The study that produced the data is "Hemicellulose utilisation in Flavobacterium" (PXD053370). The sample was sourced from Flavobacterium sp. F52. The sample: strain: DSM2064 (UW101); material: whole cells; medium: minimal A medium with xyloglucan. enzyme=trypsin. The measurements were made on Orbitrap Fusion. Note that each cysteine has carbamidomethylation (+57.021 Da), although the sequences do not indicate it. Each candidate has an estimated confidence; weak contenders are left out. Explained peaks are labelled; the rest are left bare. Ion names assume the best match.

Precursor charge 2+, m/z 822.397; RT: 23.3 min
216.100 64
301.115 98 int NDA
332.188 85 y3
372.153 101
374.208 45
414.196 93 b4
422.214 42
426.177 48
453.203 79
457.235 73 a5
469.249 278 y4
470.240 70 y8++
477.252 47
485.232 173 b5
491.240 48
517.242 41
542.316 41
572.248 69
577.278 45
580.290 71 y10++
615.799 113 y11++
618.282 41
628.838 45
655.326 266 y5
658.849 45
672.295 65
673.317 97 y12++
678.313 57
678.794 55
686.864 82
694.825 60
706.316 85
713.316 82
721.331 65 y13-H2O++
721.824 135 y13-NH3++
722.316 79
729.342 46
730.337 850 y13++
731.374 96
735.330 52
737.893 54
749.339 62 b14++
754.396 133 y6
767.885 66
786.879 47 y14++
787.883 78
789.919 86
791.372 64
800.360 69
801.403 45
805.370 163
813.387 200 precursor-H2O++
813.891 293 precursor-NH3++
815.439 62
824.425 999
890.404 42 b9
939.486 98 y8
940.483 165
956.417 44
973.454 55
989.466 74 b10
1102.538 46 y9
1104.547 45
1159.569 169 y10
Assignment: AINDAGYNAVWHGQK, firm
Modifications: none; Calculated monoisotopic mass: 1642.7852 Da; Explained intensity: 51%; Bonds covered: 12 of 14; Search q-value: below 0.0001; Measured neutral mass: 1642.779 Da; Stretches of unproven order: N8-A9, G13-Q14